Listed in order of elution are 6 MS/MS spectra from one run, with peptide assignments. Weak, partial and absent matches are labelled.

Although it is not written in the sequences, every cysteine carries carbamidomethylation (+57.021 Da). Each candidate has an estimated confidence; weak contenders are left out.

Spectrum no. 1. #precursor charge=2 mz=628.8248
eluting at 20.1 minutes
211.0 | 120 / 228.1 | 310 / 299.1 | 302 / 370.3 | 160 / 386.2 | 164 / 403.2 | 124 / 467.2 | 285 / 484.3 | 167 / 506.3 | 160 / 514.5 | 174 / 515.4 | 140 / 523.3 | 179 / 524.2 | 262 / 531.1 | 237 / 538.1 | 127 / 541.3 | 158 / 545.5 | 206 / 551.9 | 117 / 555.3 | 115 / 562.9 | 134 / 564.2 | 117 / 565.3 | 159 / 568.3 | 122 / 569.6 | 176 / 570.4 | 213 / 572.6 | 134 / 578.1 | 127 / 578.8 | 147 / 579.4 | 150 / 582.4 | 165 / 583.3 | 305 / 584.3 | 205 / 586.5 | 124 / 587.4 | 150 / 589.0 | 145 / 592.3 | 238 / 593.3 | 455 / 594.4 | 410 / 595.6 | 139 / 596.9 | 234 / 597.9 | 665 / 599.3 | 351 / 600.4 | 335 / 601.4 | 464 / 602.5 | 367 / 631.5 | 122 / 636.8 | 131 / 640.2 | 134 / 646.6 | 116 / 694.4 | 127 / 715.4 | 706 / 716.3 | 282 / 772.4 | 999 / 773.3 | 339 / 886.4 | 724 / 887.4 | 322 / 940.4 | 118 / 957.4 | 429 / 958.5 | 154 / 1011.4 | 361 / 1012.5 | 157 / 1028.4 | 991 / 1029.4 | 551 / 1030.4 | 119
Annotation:
  403.2 y3
  531.1 y4
  715.4 y6
  772.4 y7
  886.4 y8
  957.4 y9
  1028.4 y10
  578.8 y11^2
  228.1 b2
  299.1 b3
  370.3 b4
  484.3 b5
  541.3 b6
  386.2 y3-NH3
  940.4 y9-NH3
  211.0 b2-NH3
  467.2 b5-NH3
  523.3 b6-H2O
  524.2 b6-NH3
  716.3 y6 isotope
  773.3 y7 isotope
  887.4 y8 isotope
  958.5 y9 isotope
  1029.4 y10 isotope
Interpretation: VQAANGPSQQQK at M+1
Reliability: 99%
Mods: none; Protein match: Uncharacterized protein (TCDM_00495, V5BBT3); Position in protein: 53-64; Taxon: Trypanosoma cruzi

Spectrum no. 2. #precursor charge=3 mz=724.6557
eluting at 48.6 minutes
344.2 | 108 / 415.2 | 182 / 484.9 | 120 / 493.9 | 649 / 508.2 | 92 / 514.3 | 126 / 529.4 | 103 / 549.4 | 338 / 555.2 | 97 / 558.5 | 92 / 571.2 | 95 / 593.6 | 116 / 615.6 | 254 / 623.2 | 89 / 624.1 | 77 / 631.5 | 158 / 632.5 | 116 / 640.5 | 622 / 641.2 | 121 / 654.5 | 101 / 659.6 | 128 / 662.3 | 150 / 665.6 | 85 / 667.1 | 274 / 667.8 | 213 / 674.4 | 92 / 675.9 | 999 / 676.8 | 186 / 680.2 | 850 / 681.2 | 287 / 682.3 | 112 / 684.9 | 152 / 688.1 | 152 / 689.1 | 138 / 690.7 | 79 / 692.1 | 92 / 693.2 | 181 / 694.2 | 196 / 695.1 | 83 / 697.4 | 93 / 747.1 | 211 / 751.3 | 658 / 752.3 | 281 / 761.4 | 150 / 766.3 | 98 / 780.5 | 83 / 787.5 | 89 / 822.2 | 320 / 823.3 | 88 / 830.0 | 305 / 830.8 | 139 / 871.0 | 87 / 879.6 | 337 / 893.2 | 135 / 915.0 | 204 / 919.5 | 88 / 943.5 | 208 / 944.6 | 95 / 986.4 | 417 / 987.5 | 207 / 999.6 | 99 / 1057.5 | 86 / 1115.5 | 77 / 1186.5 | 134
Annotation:
  508.2 y4
  623.2 y5
  680.2 y6
  751.3 y7
  822.2 y8
  893.2 y9
  830.0 y18^2
  879.6 y19^2
  915.0 y20^2
  344.2 b3
  415.2 b4
  514.3 b5
  571.2 b6
  640.5 b14^2
  675.9 b15^2
  747.1 b17^2
  999.6 b22^2
  662.3 y6-H2O
  919.5 b10-NH3
  631.5 b14-H2O^2
  667.1 b15-H2O^2 or y22^3
  681.2 y6 isotope
  752.3 y7 isotope
  823.3 y8 isotope
Interpretation: [+26.0157]-FGLAVGGHNGNGGDAAAGDDSMR
Reliability: 90%
Mods: an acetaldehyde adduct on the N-terminus; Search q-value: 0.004

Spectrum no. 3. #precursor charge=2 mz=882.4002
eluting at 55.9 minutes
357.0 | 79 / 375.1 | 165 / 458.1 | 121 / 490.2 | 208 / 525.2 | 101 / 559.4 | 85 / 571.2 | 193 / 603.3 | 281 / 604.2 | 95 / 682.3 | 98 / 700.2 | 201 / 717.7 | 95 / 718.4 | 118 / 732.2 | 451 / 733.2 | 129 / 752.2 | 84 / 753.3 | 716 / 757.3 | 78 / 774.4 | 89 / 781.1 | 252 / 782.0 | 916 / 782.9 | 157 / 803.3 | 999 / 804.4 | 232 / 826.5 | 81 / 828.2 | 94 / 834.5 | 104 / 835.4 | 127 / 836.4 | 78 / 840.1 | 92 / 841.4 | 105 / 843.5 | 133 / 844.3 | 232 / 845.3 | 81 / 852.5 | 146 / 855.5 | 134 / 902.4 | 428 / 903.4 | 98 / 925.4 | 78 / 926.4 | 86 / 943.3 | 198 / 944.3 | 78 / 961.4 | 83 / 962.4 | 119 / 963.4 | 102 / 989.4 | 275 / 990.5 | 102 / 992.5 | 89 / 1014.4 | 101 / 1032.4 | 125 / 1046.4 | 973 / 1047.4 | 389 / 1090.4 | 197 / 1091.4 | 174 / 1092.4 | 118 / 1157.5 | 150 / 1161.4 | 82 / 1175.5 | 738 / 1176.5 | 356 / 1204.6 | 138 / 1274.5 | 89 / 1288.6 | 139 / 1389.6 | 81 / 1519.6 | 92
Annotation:
  490.2 y4
  603.3 y5
  732.2 y6
  803.3 y7
  902.4 y8
  989.4 y9
  1046.4 y10
  1175.5 y11
  1288.6 y12
  753.3 y14^2
  718.4 b7
  961.4 b10
  1032.4 b11
  1161.4 b12
  1274.5 b13
  1157.5 y11-H2O
  357.0 b4-H2O
  458.1 b5-H2O
  571.2 b6-H2O
  700.2 b7-H2O
  757.3 b8-H2O
  844.3 b9-H2O
  943.3 b10-H2O
  1014.4 b11-H2O
  375.1 b4 or y3
  1389.6 b14 or y13
  604.2 y5 isotope
  733.2 y6 isotope
  804.4 y7 isotope
  903.4 y8 isotope
  990.5 y9 isotope
  1047.4 y10 isotope
  1176.5 y11 isotope
Interpretation: N[+0.9840]GSDTIEGSVAEIDEAR
Reliability: 95%
Mods: deamidation on N1; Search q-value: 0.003; Protein match: Putative dynein heavy chain (TCDM_03950, V5BRY4); Position in protein: 59-75; Taxon: Trypanosoma cruzi

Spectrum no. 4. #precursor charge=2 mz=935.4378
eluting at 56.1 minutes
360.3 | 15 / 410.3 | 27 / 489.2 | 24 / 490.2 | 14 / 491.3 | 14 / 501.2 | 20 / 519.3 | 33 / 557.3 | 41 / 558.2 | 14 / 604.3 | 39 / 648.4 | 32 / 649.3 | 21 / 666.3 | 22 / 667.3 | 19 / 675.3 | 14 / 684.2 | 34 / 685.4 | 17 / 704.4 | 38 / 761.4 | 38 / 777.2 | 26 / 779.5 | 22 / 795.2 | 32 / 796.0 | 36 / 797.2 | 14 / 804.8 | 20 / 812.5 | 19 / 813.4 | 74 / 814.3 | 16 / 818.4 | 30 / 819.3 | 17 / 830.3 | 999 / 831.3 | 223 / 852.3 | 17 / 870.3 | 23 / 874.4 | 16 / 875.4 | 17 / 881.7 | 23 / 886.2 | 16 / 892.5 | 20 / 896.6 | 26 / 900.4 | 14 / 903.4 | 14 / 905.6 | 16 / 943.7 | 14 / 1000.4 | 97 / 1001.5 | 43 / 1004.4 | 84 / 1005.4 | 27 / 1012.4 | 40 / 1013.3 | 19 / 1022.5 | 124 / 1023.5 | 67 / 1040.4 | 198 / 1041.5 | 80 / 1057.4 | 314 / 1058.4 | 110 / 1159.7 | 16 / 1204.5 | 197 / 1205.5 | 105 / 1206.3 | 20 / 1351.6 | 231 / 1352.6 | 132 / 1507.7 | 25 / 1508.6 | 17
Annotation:
  489.2 y4
  604.3 y5
  830.3 y7
  1000.4 y9
  1057.4 y10
  1204.5 y11
  1351.6 y12
  1507.7 y14
  804.8 y15^2
  519.3 b5
  666.3 b6
  870.3 b8
  1040.4 b10
  501.2 b5-H2O
  795.2 b7-H2O
  852.3 b8-H2O
  1022.5 b10-H2O
  1012.4 a10
  831.3 y7 isotope
  1001.5 y9 isotope
  1023.5 b10-H2O isotope
  1041.5 b10 isotope
  1058.4 y10 isotope
  1205.5 y11 isotope
  1352.6 y12 isotope
  1508.6 y14 isotope
Interpretation: CTTGVFFGGIPEDENVK
Reliability: 99%
Mods: only the fixed ones; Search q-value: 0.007; Protein match: RNA helicase (TCDM_04204, V5B1V6); Position in protein: 139-155; Taxon: Trypanosoma cruzi; Specificity: one end was not made by the enzyme

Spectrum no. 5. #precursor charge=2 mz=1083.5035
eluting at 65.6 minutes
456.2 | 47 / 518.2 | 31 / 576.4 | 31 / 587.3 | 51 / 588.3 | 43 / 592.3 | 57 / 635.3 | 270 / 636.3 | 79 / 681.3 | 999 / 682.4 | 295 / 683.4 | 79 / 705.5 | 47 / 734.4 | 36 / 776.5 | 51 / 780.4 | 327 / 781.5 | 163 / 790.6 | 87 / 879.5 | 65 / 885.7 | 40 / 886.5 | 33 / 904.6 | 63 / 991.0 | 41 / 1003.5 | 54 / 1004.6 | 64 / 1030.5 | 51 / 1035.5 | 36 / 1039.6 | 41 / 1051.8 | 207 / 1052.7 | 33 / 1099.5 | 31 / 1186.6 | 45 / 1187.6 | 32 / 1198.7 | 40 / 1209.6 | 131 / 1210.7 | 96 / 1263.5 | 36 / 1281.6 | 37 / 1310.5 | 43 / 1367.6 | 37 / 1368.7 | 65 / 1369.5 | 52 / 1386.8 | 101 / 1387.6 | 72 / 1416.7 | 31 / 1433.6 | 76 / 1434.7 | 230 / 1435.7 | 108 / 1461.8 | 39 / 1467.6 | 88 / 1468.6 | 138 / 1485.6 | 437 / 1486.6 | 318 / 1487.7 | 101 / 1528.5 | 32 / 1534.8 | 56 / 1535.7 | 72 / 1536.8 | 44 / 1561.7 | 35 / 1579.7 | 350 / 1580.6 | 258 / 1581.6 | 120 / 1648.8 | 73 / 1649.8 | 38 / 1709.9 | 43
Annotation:
  681.3 y5
  780.4 y6
  879.5 y7
  1209.6 y10
  1367.6 y12
  1579.7 y14
  790.6 y14^2
  587.3 b6
  1386.8 b14
  1485.6 b15
  1263.5 y11-NH3
  1561.7 y14-H2O
  1368.7 b14-H2O
  1467.6 b15-H2O
  1468.6 b15-NH3
  682.4 y5 isotope
  781.5 y6 isotope
  1210.7 y10 isotope
  1486.6 b15 isotope
  1580.6 y14 isotope
Interpretation: DAISAEPDSASDQVVPS[+27.9949]FFR
Reliability: 35%

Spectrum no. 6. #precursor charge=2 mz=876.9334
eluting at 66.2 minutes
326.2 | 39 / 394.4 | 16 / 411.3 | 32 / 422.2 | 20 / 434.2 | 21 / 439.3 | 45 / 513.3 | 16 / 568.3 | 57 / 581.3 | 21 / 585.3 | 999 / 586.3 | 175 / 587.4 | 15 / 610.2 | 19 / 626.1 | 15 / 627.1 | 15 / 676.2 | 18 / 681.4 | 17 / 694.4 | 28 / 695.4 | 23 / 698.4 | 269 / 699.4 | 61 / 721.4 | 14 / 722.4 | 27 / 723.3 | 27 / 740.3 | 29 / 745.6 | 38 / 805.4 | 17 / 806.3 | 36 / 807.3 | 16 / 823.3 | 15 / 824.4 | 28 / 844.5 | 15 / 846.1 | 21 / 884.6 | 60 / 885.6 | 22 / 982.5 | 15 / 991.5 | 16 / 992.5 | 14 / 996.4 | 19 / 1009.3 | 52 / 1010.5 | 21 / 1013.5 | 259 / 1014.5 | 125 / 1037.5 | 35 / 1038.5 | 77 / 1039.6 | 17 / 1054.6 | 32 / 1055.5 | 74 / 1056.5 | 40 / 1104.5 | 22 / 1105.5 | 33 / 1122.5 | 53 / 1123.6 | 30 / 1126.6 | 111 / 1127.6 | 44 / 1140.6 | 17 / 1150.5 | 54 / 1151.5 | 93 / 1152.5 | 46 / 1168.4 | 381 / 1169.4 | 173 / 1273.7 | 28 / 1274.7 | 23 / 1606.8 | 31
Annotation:
  585.3 y5
  698.4 y6
  884.6 y7
  1013.5 y8
  1126.6 y9
  1273.7 y10
  740.3 b6
  1055.5 b8
  1168.4 b9
  1606.8 b13
  568.3 y5-NH3
  610.2 b5-NH3
  722.4 b6-H2O
  723.3 b6-NH3
  1037.5 b8-H2O
  1038.5 b8-NH3
  1150.5 b9-H2O
  1151.5 b9-NH3
  586.3 y5 isotope
  699.4 y6 isotope
  885.6 y7 isotope
  1014.5 y8 isotope
  1039.6 b8-NH3 isotope
  1056.5 b8 isotope
  1127.6 y9 isotope
  1152.5 b9-NH3 isotope
  1169.4 b9 isotope
  1274.7 y10 isotope
Interpretation: [+27.9949]-NSSYFIEWIPNNIK
Reliability: 55%
Close rivals: NSS[+27.9949]YFIEWIPNNIK [15%]; NS[+27.9949]SYFIEWIPNNIK [15%]

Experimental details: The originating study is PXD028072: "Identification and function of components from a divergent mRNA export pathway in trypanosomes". The sample was obtained from Trypanosoma cruzi Dm28c. Recorded for this sample: strain: Dm28c; treatment: pull-down bait TcSub2. The protease used was trypsin. Instrument = LTQ Orbitrap XL ETD. Fragment masses are of low resolution, good to about 0.5 m/z.